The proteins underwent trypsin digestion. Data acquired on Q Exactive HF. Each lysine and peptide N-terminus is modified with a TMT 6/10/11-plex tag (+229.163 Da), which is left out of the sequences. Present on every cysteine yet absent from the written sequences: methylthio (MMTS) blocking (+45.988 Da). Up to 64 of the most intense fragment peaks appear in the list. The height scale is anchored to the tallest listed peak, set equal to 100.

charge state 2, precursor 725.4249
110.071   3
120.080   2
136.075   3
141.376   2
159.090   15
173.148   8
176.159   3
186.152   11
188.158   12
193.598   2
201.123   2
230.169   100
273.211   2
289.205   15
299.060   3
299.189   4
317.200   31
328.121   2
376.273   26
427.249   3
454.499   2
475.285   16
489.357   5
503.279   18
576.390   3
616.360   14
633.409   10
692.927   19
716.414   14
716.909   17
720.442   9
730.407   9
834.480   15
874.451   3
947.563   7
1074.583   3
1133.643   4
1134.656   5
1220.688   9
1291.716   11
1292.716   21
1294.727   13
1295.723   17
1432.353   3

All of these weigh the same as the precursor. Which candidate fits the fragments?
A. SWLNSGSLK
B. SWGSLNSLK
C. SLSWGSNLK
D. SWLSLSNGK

Result: A, SWLNSGSLK.

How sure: high, 99%
Explained peaks:
- imm W, 159.090
- int(SL), 201.123
- intact tag, 230.169
- a(1), 289.205
- b(1), 317.200
- y(1), 376.273
- a(2), 475.285
- y(2), 489.357
- b(2), 503.279
- y(3), 576.390
- b(3), 616.360
- y(4), 633.409
- precursor-H2O^2+, 716.414
- precursor-NH3^2+, 716.909
- y(5), 720.442
- b(4), 730.407
- y(6), 834.480
- b(6), 874.451
- y(7), 947.563
- b(8), 1074.583
- y(8), 1133.643
- y(8) 13C, 1134.656